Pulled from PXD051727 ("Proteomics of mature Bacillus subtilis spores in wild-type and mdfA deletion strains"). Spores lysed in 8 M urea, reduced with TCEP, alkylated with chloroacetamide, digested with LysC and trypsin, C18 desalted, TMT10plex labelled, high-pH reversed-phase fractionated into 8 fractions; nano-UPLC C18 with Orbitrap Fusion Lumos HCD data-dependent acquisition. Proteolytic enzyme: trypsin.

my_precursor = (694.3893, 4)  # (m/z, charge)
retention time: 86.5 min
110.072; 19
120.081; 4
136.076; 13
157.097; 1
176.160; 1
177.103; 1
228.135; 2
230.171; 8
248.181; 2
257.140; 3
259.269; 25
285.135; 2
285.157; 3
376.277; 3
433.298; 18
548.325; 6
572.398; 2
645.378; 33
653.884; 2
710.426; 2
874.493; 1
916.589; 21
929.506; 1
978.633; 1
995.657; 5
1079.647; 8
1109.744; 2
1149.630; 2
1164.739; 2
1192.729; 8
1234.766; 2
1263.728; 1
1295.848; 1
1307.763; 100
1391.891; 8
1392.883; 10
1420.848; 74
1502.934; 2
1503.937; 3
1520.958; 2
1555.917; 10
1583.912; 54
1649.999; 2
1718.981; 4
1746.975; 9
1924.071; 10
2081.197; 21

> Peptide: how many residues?
17 amino acid residues.

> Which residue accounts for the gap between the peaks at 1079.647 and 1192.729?
The interval measures 113.082 and matches leucine or isoleucine (L/I), residue mass 113.084.

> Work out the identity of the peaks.
- imm H, 110.072
- imm F, 120.081
- imm Y, 136.076
- cleaved tag, 230.171
- int(HF-CO), 257.140
- int(HF), 285.135
- y_1, 376.277
- y_2, 433.298
- y_3, 548.325
- y_4, 645.378
- b_4, 916.589
- y_6, 929.506
- b_5, 1079.647
- a_6, 1164.739
- b_6, 1192.729
- b_7, 1307.763
- b_8, 1420.848
- a_9, 1555.917
- b_9, 1583.912
- a_10, 1718.981
- b_10, 1746.975

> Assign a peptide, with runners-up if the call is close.
(tmt)-LK(tmt)TDYIDLYYVHFPDGK(tmt), probability 99%